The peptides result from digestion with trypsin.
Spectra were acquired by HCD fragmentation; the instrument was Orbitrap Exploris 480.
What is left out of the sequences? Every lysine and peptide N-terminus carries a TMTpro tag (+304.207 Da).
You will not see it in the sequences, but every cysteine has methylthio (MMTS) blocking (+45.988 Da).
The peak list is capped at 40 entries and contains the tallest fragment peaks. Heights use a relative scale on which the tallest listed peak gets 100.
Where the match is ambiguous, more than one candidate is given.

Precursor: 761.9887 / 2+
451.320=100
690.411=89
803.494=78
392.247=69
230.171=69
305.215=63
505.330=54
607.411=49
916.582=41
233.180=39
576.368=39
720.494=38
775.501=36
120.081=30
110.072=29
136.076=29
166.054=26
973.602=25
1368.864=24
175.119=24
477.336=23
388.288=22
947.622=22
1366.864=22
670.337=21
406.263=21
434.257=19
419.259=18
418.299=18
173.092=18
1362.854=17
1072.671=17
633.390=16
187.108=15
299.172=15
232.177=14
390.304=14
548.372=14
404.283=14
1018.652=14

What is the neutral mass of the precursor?
The expression (m/z − 1.00728) × 2 evaluates to 1521.963 Da.

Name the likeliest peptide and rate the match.
SLAGGIIGVK (0.99)

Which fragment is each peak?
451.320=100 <y1>
690.411=89 <b5>
803.494=78 <b6>
392.247=69 <b1>
230.171=69 <unknown>
305.215=63 <cleaved tag>
505.330=54 <b2>
607.411=49 <y3>
916.582=41 <b7>
233.180=39 <unknown>
576.368=39 <b3>
720.494=38 <y4>
775.501=36 <a6>
120.081=30 <unknown>
110.072=29 <unknown>
136.076=29 <unknown>
166.054=26 <unknown>
973.602=25 <b8>
1368.864=24 <unknown>
175.119=24 <unknown>
477.336=23 <a2>
388.288=22 <unknown>
947.622=22 <y7>
1366.864=22 <unknown>
670.337=21 <unknown>
406.263=21 <unknown>
434.257=19 <unknown>
419.259=18 <unknown>
418.299=18 <unknown>
173.092=18 <unknown>
1362.854=17 <unknown>
1072.671=17 <b9>
633.390=16 <b4>
187.108=15 <unknown>
299.172=15 <LAGG internal>
232.177=14 <unknown>
390.304=14 <unknown>
548.372=14 <a3>
404.283=14 <unknown>
1018.652=14 <y8>

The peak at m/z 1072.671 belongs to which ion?
The peak at m/z 1072.671 comes from b9, that is, the first 9 residues (SLAGGIIGV), charge 1+.

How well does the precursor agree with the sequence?
Theoretical m/z 761.9943; mass error -7.3 ppm.

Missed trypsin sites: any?
Count: 0.